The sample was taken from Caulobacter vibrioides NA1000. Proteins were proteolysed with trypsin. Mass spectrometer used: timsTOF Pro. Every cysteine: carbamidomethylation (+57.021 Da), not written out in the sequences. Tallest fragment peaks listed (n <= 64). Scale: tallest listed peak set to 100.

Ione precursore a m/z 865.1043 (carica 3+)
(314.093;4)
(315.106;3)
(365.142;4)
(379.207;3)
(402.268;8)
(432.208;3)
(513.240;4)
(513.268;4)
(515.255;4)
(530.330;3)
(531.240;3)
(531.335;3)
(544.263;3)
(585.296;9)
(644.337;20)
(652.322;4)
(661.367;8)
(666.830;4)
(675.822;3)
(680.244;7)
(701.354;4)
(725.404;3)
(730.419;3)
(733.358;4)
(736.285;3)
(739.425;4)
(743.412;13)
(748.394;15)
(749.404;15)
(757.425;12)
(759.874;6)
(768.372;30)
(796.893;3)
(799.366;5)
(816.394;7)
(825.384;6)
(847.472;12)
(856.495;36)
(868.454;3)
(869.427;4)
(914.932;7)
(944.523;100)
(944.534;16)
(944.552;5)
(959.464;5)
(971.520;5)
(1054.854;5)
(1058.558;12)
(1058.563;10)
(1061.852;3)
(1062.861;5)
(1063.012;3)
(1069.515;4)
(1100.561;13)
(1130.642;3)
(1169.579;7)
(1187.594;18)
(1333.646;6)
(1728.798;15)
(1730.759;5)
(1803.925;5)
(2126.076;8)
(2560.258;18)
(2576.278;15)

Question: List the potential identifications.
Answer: IPGGAFTLVDESYNANPVSMQAALK
Match confidence: 95%
Competing matches: none

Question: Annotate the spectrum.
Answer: [(402.268, "y4"), (530.330, "y5"), (661.367, "y6"), (748.394, "y7"), (847.472, "y8"), (944.523, "y9"), (1058.563, "y10"), (644.337, "b7"), (757.425, "b8"), (856.495, "b9"), (971.520, "b10"), (1100.561, "b11"), (1187.594, "b12"), (739.425, "b8-H2O"), (1169.579, "b12-H2O"), (1728.798, "b17-H2O")]

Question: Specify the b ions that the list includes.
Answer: b7, b8, b9, b10, b11 and b12.

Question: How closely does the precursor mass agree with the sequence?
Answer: +0.6 ppm, based on a calculated m/z of 865.1037.

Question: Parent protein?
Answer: UDP-N-acetylmuramoyl-tripeptide--D-alanyl-D-alanine ligase (murF, A0A0H3C9K8), residues 325 to 349.

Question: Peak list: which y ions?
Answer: y4, y5, y6, y7, y8, y9 and y10.